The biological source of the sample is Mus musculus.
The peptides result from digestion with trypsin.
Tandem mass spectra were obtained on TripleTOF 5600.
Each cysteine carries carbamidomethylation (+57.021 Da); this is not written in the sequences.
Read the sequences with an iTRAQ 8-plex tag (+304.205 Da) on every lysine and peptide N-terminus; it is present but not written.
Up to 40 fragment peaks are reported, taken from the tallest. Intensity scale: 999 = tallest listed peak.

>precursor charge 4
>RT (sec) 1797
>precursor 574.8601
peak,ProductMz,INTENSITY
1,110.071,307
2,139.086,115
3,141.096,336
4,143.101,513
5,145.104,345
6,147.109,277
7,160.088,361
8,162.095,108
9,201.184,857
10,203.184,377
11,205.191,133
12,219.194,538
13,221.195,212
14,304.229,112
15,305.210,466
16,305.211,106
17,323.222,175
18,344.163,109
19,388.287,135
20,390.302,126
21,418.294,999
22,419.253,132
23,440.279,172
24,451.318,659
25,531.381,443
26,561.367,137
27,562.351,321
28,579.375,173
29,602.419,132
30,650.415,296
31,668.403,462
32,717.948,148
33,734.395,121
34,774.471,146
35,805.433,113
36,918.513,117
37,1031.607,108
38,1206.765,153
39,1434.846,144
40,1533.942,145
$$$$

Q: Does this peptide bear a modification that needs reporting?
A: No, none.

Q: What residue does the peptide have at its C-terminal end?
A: Residue: lysine (K).

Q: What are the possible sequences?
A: IIAGDKEVVIAQK
Certainty: firm, 99%

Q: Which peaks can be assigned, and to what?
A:
mz,ion
305.211,whole tag
390.302,a1
418.294,b1
451.318,y1
531.381,b2
561.367,y2-H2O
562.351,y2-NH3
579.375,y2
602.419,b3
650.415,y3
668.403,b7++
717.948,b8++
734.395,int. GDKE
774.471,b5
1206.765,b6
1533.942,b9

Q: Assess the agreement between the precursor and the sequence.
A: The calculated value is m/z 574.8646, and the resulting error is -7.9 ppm.

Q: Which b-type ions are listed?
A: b1, b2, b3, b5, b6, b7, b8 and b9.